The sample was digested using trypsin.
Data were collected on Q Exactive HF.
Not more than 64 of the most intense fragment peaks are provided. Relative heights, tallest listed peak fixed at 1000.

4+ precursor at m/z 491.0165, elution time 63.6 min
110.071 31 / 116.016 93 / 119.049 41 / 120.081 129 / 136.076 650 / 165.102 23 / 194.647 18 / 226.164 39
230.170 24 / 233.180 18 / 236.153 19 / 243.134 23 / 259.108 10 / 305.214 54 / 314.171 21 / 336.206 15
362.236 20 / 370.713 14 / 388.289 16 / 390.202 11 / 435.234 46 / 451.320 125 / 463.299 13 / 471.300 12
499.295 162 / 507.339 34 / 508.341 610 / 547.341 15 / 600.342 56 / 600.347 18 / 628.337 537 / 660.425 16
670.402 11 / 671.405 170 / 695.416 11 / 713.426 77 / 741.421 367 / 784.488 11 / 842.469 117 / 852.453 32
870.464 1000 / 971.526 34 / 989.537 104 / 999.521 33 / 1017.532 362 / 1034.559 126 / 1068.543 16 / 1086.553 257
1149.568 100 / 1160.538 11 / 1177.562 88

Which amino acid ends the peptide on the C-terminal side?
Lysine, written K.

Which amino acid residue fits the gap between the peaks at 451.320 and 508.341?
A gap of 57.021 fits glycine (G), residue mass 57.021.

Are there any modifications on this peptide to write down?
Yes. Modification(s): a TMTpro tag on the N-terminus, carbamidomethylation on C7 and a TMTpro tag on K11.

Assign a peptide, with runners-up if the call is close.
(tmtpro)-GHELEFC(cam)LYGK(tmtpro) (confident)

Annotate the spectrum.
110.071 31 immonium H / 116.016 93 ? / 119.049 41 ? / 120.081 129 immonium F / 136.076 650 immonium Y / 165.102 23 ? / 194.647 18 ? / 226.164 39 y1^2
230.170 24 ? / 233.180 18 ? / 236.153 19 ? / 243.134 23 int. EL / 259.108 10 ? / 305.214 54 cleaved tag / 314.171 21 ? / 336.206 15 y3^2
362.236 20 b1 / 370.713 14 ? / 388.289 16 ? / 390.202 11 int. LEF / 435.234 46 ? / 451.320 125 y1 / 463.299 13 ? / 471.300 12 a2
499.295 162 b2 / 507.339 34 ? / 508.341 610 y2 / 547.341 15 ? / 600.342 56 a3 / 600.347 18 ? / 628.337 537 b3 / 660.425 16 ?
670.402 11 ? / 671.405 170 y3 / 695.416 11 ? / 713.426 77 a4 / 741.421 367 b4 / 784.488 11 y4 / 842.469 117 a5 / 852.453 32 b5-H2O
870.464 1000 b5 / 971.526 34 ? / 989.537 104 a6 / 999.521 33 b6-H2O / 1017.532 362 b6 / 1034.559 126 ? / 1068.543 16 ? / 1086.553 257 ?
1149.568 100 a7 / 1160.538 11 ? / 1177.562 88 b7

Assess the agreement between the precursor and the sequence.
Calculation gives m/z 491.0166, hence an error of -0.2 ppm.

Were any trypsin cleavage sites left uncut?
Count: 0.

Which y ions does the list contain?
y1, y2, y3 and y4.